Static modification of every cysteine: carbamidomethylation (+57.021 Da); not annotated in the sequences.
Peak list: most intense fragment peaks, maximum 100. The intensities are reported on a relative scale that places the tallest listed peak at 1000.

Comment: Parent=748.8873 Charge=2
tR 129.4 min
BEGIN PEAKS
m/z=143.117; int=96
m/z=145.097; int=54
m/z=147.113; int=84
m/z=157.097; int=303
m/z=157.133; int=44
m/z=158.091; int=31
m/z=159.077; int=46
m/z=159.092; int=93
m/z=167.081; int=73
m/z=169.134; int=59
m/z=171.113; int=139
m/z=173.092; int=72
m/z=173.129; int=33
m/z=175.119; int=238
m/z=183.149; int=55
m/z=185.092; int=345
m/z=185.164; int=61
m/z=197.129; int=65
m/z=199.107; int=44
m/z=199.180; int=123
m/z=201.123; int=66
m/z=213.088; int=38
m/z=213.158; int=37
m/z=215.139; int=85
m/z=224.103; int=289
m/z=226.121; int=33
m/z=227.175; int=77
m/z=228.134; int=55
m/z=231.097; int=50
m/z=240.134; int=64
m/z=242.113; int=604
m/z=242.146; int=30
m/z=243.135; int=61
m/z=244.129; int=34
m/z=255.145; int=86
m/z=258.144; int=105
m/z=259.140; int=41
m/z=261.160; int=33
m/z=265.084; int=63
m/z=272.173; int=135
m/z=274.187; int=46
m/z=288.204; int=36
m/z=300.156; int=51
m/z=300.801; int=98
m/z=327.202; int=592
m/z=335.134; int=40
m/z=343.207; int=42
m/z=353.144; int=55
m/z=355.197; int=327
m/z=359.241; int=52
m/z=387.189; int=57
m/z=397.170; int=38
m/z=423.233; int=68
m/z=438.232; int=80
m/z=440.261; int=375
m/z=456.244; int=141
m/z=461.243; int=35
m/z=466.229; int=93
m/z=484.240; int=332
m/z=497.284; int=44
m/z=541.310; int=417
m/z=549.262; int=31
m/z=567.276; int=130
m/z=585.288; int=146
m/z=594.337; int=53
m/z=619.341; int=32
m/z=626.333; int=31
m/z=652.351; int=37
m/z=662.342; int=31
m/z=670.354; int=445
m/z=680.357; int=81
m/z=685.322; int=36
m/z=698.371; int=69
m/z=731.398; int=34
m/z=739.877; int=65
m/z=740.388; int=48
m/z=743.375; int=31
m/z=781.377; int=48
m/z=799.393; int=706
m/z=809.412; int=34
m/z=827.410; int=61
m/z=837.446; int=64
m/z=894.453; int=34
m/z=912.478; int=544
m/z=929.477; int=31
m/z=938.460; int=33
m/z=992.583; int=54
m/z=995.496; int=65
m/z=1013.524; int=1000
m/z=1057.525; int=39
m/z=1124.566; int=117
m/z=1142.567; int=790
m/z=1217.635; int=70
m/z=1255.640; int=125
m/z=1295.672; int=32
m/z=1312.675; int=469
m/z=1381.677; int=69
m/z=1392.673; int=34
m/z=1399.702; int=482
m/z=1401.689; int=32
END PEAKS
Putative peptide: PSGLETLEETPAPR (prob. 0.99)
Mods: none; Chemical formula: C64H105N17O24; Calculated mass: 1495.7518 Da; Mass error: +5.5 ppm; Matched intensity: 79%; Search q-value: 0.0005; Source protein: Sulfotransferase 1A1 (Sult1a1, P17988); Organism: Rattus norvegicus; Measured neutral mass: 1495.760 Da; Order taken from the database: none
Fragment assignments: [(175.119, "y1"), (272.173, "y2"), (343.207, "y3"), (440.261, "y4"), (541.310, "y5"), (670.354, "y6"), (799.393, "y7"), (912.478, "y8"), (1013.524, "y9"), (1142.567, "y10"), (1312.675, "y12"), (1399.702, "y13"), (185.092, "b2"), (242.113, "b3"), (355.197, "b4"), (484.240, "b5"), (585.288, "b6"), (698.371, "b7"), (827.410, "b8"), (158.091, "y1-NH3"), (255.145, "y2-NH3"), (423.233, "y4-NH3"), (781.377, "y7-H2O"), (1124.566, "y10-H2O"), (167.081, "b2-H2O"), (224.103, "b3-H2O"), (466.229, "b5-H2O"), (567.276, "b6-H2O"), (680.357, "b7-H2O"), (157.097, "a2"), (327.202, "a4"), (456.244, "a5"), (739.877, "prec-H2O++"), (143.117, "internal GL-CO"), (171.113, "internal GL"), (197.129, "internal TL-H2O"), (199.107, "internal TP"), (213.088, "internal ET-H2O"), (215.139, "internal TL"), (231.097, "internal ET"), (240.134, "internal SGL-H2O"), (243.135, "internal LE"), (258.144, "internal SGL"), (300.156, "internal GLE"), (387.189, "internal SGLE")]

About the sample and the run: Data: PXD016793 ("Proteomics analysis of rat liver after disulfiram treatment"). The origin of the sample is Rattus norvegicus. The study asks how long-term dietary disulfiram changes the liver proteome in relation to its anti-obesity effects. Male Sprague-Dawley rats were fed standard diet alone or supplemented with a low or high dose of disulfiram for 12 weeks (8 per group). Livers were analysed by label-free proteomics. Experimental condition: strain: Sprague-Dawley; material: liver; treatment: disulfiram; dose: 100 mg/kg body weight; medium: standard diet; time: 12 weeks. Digested with trypsin. Measured on Q Exactive (HCD).